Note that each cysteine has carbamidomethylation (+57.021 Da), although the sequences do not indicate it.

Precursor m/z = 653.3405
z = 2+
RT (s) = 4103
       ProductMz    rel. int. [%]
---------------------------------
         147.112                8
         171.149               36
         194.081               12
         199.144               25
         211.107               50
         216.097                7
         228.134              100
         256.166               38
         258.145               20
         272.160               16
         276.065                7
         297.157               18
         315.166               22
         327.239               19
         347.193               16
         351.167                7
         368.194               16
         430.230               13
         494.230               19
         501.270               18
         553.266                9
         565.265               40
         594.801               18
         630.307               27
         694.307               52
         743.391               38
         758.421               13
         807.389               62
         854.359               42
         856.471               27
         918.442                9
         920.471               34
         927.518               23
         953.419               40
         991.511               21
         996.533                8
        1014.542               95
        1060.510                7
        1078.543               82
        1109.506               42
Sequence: VQSALLEAM[Oxidation]AEK
Conf.: 99%
PTMs: oxidation on M9; Molecular formula: C55H96N14O20S; Monoisotopic mass: 1304.6646 Da; Error: +1.4 ppm; Bond coverage: 9 of 11; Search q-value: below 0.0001; Observed mass: 1304.666 Da; Order not fixed by the main ion series: V1-Q2, A10-E11
Ions assigned: 147.112 = y1+ | 347.193 = y3+ | 494.230 = y4+ | 565.265 = y5+ | 694.307 = y6+ | 807.389 = y7+ | 920.471 = y8+ | 991.511 = y9+ | 1078.543 = y10+ | 228.134 = b2+ | 315.166 = b3+ | 258.145 = y2-H2O+ | 430.230 = y4-CH4SO+ | 630.307 = y6-CH4SO+ | 743.391 = y7-CH4SO+ | 856.471 = y8-CH4SO+ | 927.518 = y9-CH4SO+ | 1014.542 = y10-CH4SO+ | 594.801 = y11-H2O++ | 211.107 = b2-NH3+ | 297.157 = b3-H2O+ | 368.194 = b4-H2O+ | 216.097 = QS internal | 272.160 = SAL internal

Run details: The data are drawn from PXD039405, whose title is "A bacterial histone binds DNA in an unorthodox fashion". Conditions of this sample: organism: Bdellovibrio bacteriovorus; material: cells; extract: whole cell extract; method: Q Exactive, HCD, 120 min gradient. The peptides result from digestion with trypsin. These are HCD spectra.